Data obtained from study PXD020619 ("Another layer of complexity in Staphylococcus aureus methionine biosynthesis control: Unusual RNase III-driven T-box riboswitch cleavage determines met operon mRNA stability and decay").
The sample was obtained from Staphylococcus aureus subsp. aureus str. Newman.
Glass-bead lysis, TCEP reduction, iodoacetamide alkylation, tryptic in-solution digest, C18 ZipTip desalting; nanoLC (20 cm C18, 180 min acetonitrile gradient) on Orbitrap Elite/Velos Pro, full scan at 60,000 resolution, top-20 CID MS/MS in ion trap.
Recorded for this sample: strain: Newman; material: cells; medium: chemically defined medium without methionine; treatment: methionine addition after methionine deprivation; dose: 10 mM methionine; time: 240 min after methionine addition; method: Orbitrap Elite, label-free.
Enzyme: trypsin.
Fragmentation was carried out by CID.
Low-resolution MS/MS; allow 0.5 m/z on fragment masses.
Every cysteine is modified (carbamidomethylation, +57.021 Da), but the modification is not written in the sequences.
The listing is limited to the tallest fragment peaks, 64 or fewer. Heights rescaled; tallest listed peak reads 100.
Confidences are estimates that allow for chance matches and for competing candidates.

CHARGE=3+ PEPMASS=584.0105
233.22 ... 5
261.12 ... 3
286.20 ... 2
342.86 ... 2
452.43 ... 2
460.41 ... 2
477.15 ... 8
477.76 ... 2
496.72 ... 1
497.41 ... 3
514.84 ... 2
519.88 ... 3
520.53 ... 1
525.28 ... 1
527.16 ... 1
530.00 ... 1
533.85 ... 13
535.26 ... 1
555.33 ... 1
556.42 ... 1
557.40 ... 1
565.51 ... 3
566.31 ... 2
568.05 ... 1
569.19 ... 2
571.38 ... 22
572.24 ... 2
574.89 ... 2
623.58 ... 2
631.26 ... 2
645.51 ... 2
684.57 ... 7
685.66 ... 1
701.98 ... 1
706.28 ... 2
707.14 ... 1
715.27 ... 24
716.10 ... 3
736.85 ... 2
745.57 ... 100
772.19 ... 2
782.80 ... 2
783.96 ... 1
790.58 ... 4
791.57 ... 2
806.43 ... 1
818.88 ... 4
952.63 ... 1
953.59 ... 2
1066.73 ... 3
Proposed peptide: IFPRPIDNILPIWR - fairly high, 90%
Modified residues: none
Elemental formula: C85H132N22O18
Calculated monoisotopic mass: 1749.0090 Da
Matched intensity: 63%
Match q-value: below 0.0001
Taxon: Staphylococcus aureus
Observed mass: 1749.010 Da
Stretches of unproven order: P3-N8, P11-R14
Fragment annotation:
233.22,a2+
261.12,b2+
533.85,b9++
571.38,y4+
572.24,y4+ M+1
684.57,y5+
685.66,y5+ M+1
745.57,y12++
818.88,y13++
953.59,b8+
1066.73,b9+